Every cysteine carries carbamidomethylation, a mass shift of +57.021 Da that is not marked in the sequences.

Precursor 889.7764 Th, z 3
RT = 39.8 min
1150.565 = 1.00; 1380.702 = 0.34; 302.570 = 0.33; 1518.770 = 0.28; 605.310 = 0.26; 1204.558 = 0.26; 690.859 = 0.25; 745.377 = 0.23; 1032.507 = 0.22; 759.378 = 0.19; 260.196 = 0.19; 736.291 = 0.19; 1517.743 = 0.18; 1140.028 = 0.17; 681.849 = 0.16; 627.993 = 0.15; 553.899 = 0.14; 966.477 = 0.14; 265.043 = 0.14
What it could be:
1. HLRPGQIDAGYTAHPSFVDSEELK 0.90
Modifications: none
Calculated monoisotopic mass: 2666.3089 Da
Mass error: -0.6 ppm
Cleavages seen: 6 of 23
Precursor neutral mass: 2666.307 Da
Residues the ladder does not order: H1-A13, P15-S16, F17-D19, S20-E21, L23-K24
Marked peaks: [(1150.565, "y10"), (1380.702, "b13"), (605.310, "y5"), (1204.558, "b22++"), (690.859, "b13++"), (759.378, "b14++"), (260.196, "y2"), (1517.743, "b14"), (1140.028, "b21++"), (681.849, "b13-H2O++"), (966.477, "y8")]

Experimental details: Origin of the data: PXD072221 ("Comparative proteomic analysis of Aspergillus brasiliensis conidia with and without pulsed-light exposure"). The sample was obtained from Aspergillus brasiliensis CBS 101740. Sample conditions: strain: CBS 101740; material: conidia; treatment: pulsed light; dose: 1.24 J/cm2. Peptides were generated by digestion with trypsin. Measured on Q Exactive HF.